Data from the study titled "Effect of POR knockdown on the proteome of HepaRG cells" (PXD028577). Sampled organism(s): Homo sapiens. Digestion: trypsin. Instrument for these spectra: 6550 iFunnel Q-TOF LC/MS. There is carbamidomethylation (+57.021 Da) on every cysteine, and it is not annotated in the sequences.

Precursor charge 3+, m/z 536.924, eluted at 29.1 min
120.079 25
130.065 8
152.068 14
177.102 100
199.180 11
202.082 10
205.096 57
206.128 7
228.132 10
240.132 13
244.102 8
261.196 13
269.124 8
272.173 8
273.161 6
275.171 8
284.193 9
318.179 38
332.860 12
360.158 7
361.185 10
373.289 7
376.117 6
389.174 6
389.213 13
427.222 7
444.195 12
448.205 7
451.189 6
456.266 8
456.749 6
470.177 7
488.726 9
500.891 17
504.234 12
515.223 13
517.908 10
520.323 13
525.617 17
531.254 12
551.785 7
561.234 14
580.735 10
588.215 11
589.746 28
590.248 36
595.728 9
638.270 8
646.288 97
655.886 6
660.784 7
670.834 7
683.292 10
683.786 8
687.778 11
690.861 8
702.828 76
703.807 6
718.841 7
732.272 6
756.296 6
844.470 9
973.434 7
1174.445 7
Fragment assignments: 275.171 y2 | 389.213 y3 | 561.234 y9(2+) | 589.746 y10(2+) | 646.288 y11(2+) | 702.828 y12(2+) | 517.908 y13(3+) | 205.096 b2 | 318.179 b3 | 580.735 y10-18(2+) | 177.102 a2 | 120.079 imm(F) | 590.248 y10(2+) 13C
Interpretation: GFLIGDHSDMFNQK
ID confidence: 0.90
Calculated mass: 1607.7402 Da
Intensity explained: 53%
Bond coverage: 7 of 13
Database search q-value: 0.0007
Protein's organism: Homo sapiens
Neutral mass: 1607.750 Da
Residues the ladder does not order: D6-F11, Q13-K14